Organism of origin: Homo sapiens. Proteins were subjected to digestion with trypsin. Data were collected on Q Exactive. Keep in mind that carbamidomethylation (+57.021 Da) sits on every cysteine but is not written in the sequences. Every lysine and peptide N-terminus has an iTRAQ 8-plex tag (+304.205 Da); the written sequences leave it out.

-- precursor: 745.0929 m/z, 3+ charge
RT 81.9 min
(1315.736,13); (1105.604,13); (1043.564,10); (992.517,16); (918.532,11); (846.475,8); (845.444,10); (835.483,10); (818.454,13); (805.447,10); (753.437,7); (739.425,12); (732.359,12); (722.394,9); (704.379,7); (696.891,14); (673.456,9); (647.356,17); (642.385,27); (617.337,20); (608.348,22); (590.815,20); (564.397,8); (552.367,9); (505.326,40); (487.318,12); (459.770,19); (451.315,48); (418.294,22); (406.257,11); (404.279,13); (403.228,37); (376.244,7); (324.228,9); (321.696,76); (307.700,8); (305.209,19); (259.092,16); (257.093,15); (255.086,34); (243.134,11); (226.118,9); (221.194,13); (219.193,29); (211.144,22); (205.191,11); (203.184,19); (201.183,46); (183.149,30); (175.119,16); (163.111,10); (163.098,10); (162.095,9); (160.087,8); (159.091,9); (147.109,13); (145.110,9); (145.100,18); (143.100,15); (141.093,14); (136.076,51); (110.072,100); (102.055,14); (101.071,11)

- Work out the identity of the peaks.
  imm(Q) at 101.07 | imm(H) at 110.07 | imm(Y) at 136.08 | y1 at 175.12 | int. LP-CO at 183.15 | int. LP at 211.14 | b3 2+ at 321.70 | int. LPI at 324.23 | b4 2+ at 403.23 | b1 at 406.26 | b5 2+ at 459.77 | b2-H2O at 487.32 | b2 at 505.33 | y5 at 617.34 | b3 at 642.39 | y6 at 732.36 | precursor-NH3 3+ at 739.43 | b4 at 805.45 | y7 at 845.44 | b5 at 918.53 | y8 at 992.52 | y9 at 1105.60 | y11 at 1315.74

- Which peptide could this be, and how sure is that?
  #1 TVHYLPILFIDQLSNR, almost certain, 99%

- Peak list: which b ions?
  b1, b2, b3, b4 and b5.

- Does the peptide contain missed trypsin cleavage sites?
  No.

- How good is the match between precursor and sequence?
  The calculated m/z comes out at 745.0931, for an error of -0.2 ppm.